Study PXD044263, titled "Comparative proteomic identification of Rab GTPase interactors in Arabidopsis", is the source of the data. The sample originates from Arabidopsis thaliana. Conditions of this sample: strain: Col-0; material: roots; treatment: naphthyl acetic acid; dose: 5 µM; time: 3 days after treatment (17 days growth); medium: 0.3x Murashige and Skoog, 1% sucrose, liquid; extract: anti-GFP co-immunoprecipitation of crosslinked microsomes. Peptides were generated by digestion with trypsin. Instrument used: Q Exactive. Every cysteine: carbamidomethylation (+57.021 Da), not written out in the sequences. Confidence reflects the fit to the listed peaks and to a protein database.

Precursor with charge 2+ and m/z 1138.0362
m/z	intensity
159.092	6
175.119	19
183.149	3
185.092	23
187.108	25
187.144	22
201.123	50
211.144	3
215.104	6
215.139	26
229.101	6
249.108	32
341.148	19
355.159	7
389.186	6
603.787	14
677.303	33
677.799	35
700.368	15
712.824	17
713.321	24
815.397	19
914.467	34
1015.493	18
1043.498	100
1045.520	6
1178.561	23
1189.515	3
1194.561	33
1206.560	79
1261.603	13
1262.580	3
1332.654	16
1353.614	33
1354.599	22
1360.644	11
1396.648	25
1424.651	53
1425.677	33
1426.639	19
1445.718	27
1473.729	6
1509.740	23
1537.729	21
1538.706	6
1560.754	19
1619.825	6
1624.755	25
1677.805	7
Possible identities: {"DVESLRDVEYM[Oxidation]ALSSTTLTE": "99%"}
Modified residues: oxidation on M11 | Formula: C95H155N23O39S | Monoisotopic mass: 2274.0573 Da | Precursor mass error: +0.2 ppm | Intensity explained: 70% | Cleavages seen: 11 of 19 | Order not fixed by the main ion series: D1-V2, E3-R6, S15-L18, T19-E20
Annotated peaks:
b9: 1043.50
b10: 1206.56
b12: 1424.65
int SL: 201.12
b11^2+ isotope: 677.80
b8: 914.47
b11^2+: 677.30
b11: 1353.61
y2: 249.11
int TL: 215.14
a12: 1396.65
a2: 187.11
b14: 1624.76
b12^2+ isotope: 713.32
a13: 1509.74
int TL-CO: 187.14
b13: 1537.73
b7: 815.40
b14-CH4SO: 1560.75
b12^2+: 712.82
b6: 700.37
b10^2+: 603.79
b12-CH4SO: 1360.64
b2: 215.10
b13-CH4SO: 1473.73
b10-NH3: 1189.52